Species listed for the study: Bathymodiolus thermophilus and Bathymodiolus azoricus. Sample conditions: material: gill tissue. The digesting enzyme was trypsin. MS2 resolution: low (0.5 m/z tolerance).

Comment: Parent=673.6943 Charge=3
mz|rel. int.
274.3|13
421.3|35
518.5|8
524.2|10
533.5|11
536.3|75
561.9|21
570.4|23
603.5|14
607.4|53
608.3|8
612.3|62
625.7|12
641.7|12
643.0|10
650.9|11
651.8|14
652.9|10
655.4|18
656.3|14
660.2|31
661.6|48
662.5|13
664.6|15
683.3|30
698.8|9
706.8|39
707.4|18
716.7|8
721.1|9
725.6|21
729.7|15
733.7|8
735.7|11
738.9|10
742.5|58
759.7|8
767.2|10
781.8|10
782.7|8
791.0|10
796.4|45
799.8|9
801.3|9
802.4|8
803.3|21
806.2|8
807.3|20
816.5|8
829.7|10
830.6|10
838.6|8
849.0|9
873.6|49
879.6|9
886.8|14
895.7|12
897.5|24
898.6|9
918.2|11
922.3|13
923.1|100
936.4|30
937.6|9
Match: LDLDLLLTSVEEAADFVR (confident, 99%)
PTMs: none; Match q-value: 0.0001
Fragment matches: 274.3 is y2; 421.3 is y3; 518.5 is y9^2; 536.3 is y4; 561.9 is y10^2; 607.4 is y5; 608.3 is y5 iso1; 612.3 is y11^2; 683.3 is b6; 706.8 is b13^2; 725.6 is y13^2; 733.7 is b14-H2O^2; 742.5 is b14^2; 781.8 is y14^2; 796.4 is b7; 807.3 is y7; 873.6 is b16^2; 897.5 is b8; 898.6 is b8 iso1; 923.1 is b17^2; 936.4 is y8; 937.6 is y8 iso1